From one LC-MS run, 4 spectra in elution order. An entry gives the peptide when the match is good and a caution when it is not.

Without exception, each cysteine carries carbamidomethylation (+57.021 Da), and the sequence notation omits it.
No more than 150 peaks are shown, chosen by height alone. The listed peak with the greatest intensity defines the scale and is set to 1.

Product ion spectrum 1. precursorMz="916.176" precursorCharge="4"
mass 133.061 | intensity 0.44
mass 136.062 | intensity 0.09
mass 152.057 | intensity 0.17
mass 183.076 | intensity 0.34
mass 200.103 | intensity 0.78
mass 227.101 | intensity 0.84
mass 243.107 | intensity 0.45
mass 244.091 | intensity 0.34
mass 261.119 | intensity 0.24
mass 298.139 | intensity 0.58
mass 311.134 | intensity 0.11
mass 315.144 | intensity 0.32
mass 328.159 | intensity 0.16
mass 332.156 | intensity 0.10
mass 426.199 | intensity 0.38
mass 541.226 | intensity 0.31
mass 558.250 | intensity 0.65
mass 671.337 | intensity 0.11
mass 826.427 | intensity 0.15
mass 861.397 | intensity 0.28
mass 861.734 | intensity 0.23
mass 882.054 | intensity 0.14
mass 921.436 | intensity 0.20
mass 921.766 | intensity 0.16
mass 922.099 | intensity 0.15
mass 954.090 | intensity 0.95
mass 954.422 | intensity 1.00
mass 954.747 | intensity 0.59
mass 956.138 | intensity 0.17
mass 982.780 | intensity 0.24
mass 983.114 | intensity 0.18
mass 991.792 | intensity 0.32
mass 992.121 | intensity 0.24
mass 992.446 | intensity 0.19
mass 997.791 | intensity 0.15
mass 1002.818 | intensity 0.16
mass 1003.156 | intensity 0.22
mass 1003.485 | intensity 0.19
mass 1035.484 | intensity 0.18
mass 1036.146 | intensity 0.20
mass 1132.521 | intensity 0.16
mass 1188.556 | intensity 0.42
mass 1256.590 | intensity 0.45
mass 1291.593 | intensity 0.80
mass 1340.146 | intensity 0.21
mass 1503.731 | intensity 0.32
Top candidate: AQQGPSAQGKPTYFREEEEEIHS(+79.97)PTLLPEAQN (confidence 0.75); AQQGPS(+79.97)AQGKPTYFREEEEEIHSPTLLPEAQN (confidence 0.10); something else (confidence 0.15)
Positional isomers that this scan does not fully resolve.
Matched peaks (best match): y1 (133.06); b2-NH3 (183.08); b2 (200.10); int PE (227.10); y2-H2O (243.11); y2-NH3 (244.09); y2 (261.12); int PEA (298.14); b3-NH3 (311.13); b3 (328.16); y3 (332.16); int PEAQ (426.20); y5-NH3 (541.23); y5 (558.25); y6 (671.34); b26+++ (997.79); b27+++ (1035.48); b21++ (1188.56); b23-H3PO4++ (1291.59); b27-H3PO4++ (1503.73)

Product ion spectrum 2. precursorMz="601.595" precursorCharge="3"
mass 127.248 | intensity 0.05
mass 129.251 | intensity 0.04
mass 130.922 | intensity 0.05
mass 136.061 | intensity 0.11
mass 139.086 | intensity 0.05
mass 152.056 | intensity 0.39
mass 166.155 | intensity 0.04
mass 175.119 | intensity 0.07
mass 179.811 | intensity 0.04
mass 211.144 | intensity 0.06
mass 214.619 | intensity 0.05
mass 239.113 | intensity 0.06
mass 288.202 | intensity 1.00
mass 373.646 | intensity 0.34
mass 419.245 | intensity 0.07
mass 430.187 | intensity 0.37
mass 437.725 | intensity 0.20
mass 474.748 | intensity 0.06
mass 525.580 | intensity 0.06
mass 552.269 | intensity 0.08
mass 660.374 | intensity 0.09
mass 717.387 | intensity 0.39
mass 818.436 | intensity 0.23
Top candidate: LPS(+79.97)GSGAAS(+79.97)PTGSAVDIR (confidence 0.45); LPSGS(+79.97)GAAS(+79.97)PTGSAVDIR (confidence 0.35); LPS(+79.97)GS(+79.97)GAASPTGSAVDIR (confidence 0.05)
Positional isomers that this scan does not fully resolve.
Matched peaks (best match): y1 (175.12); b2 (211.14); y2 (288.20); y7 (717.39); y8 (818.44)

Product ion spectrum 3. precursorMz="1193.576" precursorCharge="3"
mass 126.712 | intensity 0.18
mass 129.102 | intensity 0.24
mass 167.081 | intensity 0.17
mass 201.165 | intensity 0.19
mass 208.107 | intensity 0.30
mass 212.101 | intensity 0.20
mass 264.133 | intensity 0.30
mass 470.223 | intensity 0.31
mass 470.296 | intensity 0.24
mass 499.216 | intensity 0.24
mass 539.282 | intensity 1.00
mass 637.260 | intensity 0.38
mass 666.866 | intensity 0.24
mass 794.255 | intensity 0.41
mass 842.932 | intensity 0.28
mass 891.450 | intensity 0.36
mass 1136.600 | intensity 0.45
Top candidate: KILDPNTGEPAPVLSS(+79.97)PPPADVSTFLAFPS(+79.97)PEK (confidence 0.45); KILDPNTGEPAPVLS(+79.97)SPPPADVSTFLAFPS(+79.97)PEK (confidence 0.10); something else (confidence 0.45)
Positional isomers that this scan does not fully resolve.
Matched peaks (best match): y1-H2O (129.10); int PN (212.10); int PADVS (470.22); b4 (470.30); int PNTGE (499.22); y5-H3PO4 (539.28); y5 (637.26); b13++ (666.87); y16-H3PO4++ (842.93); y17-H3PO4++ (891.45); b11 (1136.60)

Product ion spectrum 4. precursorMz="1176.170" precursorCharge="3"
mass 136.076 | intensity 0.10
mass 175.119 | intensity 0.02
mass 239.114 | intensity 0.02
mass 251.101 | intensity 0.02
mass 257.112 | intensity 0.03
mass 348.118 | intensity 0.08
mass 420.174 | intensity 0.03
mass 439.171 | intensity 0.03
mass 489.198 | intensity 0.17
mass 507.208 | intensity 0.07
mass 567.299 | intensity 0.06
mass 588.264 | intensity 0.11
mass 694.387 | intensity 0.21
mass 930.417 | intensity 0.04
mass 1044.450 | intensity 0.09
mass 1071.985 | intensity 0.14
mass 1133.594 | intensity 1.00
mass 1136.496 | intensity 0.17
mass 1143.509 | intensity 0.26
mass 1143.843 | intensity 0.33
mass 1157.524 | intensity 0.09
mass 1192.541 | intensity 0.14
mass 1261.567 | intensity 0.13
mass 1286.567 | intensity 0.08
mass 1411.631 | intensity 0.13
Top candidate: (+42.01)-VDYSVWDHIEVS(+79.97)DDEDETHPNIDTASLFR (confidence 0.85); something else (confidence 0.15)
Matched peaks: immonium Y (136.08); y1 (175.12); int TH (239.11); int YS (251.10); b2 (257.11); b3 (420.17); int WDH (439.17); b4-H2O (489.20); b4 (507.21); y10++ (567.30); b5-H2O (588.26); y6 (694.39); y16++ (930.42); y19-H3PO4++ (1071.99); y10 (1133.59); y20-H3PO4++ (1136.50); p-H3PO4+++ (1143.51); p-H3PO4+++ iso1 (1143.84); b9 (1157.52); y22-H3PO4++ (1261.57); b10 (1286.57)

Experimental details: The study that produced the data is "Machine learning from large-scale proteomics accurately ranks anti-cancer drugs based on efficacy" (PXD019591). In terms of species, the sample is from Homo sapiens. Experimental condition: material: cancer cell line. Protein cleavage by trypsin. What were the spectra measured on? Q Exactive Plus.